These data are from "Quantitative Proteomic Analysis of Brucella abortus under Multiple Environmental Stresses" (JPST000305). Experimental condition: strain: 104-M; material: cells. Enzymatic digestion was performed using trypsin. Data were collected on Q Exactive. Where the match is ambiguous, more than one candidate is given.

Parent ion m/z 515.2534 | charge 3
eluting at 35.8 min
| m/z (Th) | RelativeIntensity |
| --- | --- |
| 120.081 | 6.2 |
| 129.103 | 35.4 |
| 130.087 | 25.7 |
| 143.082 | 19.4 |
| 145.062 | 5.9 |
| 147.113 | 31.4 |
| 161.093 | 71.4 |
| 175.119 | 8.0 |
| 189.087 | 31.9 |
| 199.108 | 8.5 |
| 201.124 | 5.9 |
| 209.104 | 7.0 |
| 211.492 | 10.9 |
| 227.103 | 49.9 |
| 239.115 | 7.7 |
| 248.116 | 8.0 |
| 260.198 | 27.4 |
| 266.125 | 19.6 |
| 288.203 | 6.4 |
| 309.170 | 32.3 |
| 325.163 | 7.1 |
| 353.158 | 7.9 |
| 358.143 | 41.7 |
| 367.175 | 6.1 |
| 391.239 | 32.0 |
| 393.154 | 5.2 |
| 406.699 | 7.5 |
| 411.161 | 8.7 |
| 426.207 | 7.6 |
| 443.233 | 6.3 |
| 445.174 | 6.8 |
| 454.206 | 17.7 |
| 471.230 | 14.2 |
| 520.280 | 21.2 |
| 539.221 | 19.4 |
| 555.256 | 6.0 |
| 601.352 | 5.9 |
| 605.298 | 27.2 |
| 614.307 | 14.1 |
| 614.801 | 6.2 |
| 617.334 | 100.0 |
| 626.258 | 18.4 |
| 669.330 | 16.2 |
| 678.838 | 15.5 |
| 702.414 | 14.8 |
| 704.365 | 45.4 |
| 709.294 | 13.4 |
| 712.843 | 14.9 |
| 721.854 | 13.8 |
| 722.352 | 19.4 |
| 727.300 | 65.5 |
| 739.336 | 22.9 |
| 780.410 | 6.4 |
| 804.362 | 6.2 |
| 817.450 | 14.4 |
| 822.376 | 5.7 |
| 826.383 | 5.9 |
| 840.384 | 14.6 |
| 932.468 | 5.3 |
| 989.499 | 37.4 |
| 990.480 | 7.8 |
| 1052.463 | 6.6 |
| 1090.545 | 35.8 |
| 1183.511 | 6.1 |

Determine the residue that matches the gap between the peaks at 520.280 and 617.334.
A difference of 97.054 is observed; it matches proline (P), residue mass 97.053.

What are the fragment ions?
147.113 (y1+ +K) | 260.198 (y2+ +L) | 391.239 (y3+ +M) | 520.280 (y4+ +E) | 617.334 (y5+ +P) | 309.170 (y5++) | 704.365 (y6+ +S) | 817.450 (y7+ +I) | 989.499 (y9+ +GD) | 1090.545 (y10+ +T) | 614.307 (y11++ +H) | 721.854 (y14++ +SGA) | 189.087 (b2+ +TS) | 454.206 (b5+ +GAH) | 555.256 (b6+ +T) | 727.300 (b8+ +GD) | 840.384 (b9+ +I) | 129.103 (y1-H2O+) | 130.087 (y1-NH3+) | 605.298 (y11-H2O++) | 669.330 (y13-H2O++) | 712.843 (y14-H2O++) | 709.294 (b8-H2O+) | 822.376 (b9-H2O+) | 161.093 (a2+) | 426.207 (a5+) | 145.062 (internal SG) | 199.108 (internal PE-CO) | 201.124 (internal IS) | 209.104 (internal AH) | 227.103 (internal PE) | 239.115 (internal HT) | 266.125 (internal GAH) | 353.158 (internal SGAH) | 358.143 (internal PEM) | 367.175 (internal GAHT) | 411.161 (internal HTGD) | 445.174 (internal SPEM) | 471.230 (internal PEML) | 722.352 (y14++ isotope)

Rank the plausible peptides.
TSGAHTGDISPEMLK
Chance of being right: 99%

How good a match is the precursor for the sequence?
The computed m/z is 515.2522; the error is therefore +2.3 ppm.

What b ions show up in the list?
b2, b5, b6, b8 and b9.

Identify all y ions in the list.
y1, y2, y3, y4, y5, y6, y7, y9, y10, y11 and y14.

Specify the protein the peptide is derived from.
Triosephosphate isomerase (tpiA, Q57D01), residues 74 to 88.